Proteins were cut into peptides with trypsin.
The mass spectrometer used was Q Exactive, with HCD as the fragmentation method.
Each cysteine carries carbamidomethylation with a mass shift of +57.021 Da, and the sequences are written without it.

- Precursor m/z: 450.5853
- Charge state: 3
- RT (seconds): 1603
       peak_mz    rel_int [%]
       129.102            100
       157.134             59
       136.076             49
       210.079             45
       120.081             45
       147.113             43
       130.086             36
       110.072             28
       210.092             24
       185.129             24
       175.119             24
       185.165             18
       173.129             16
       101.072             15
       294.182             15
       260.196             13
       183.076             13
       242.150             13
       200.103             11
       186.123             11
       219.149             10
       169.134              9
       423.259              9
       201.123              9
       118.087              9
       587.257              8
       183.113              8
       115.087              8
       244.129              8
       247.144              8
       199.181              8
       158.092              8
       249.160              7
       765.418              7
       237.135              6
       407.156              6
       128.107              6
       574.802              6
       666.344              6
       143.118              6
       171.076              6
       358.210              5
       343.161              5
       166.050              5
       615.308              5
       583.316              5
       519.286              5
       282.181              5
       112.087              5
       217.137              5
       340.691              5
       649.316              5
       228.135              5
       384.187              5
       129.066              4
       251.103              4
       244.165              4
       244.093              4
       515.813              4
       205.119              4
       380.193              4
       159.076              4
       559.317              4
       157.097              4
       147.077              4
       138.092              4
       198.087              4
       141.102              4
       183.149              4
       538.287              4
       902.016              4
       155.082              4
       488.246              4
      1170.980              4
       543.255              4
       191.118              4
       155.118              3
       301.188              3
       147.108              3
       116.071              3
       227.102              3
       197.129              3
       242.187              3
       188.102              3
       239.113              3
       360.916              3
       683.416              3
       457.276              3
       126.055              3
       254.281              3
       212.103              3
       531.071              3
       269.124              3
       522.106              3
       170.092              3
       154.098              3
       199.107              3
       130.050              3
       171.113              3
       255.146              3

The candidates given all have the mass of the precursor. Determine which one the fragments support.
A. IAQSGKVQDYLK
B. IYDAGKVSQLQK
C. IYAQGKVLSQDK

Select A (IAQSGKVQDYLK). The b and y ions that match come to 9 for A, 3 for B and 1 for C.

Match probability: 99%
Interpreted peaks: 147.113 [y_1] | 260.196 [y_2] | 423.259 [y_3] | 538.287 [y_4] | 666.344 [y_5] | 765.418 [y_6] | 519.286 [y_9 2+] | 583.316 [y_10 2+] | 185.129 [b_2] | 129.102 [y_1-H2O] | 130.086 [y_1-NH3] | 242.187 [y_2-H2O] | 649.316 [y_5-NH3] | 574.802 [y_10-NH3 2+] | 157.134 [a_2] | 343.161 [internal VQD] | 407.156 [internal QDY] | 101.072 [immonium Q] | 136.076 [immonium Y]